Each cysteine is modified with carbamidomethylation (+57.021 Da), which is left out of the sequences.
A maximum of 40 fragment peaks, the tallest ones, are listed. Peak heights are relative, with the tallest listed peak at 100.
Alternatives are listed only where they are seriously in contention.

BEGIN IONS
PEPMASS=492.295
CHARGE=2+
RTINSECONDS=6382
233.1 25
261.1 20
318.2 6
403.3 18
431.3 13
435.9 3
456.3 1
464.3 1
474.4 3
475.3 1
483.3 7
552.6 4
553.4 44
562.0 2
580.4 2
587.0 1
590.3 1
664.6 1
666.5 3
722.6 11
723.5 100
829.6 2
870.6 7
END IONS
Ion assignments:
  553.4 y5
  666.5 y6 +I
  723.5 y7 +G
  870.6 y8 +F
  435.9 y8++
  261.1 b2 +LF
  318.2 b3 +G
  431.3 b4 +I
  829.6 b8
  233.1 a2
  403.3 a4
  483.3 precursor-H2O++
Peptide matches:
- LFGIPMGIK[+8.0142] 99%
Mods: a heavy SILAC label on K9
Calculated monoisotopic mass: 982.5765 Da
Intensity explained: 89%
Source protein: Glutamyl-tRNA(Gln) amidotransferase subunit A (gatA, A6QIC8)
Species: Staphylococcus aureus
Order not fixed by the main ion series: P5-I8

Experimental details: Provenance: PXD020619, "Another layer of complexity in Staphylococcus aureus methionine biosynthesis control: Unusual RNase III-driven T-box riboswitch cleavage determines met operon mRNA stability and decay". Sample from Staphylococcus aureus subsp. aureus str. Newman. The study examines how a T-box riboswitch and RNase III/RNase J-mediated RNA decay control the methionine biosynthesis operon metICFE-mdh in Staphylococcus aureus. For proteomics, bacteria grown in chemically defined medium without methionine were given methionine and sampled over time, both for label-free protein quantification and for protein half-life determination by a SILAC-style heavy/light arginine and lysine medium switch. For digestion, trypsin was used. MS/MS fragmentation: CID. The fragment scans are low resolution (about ±0.5 m/z).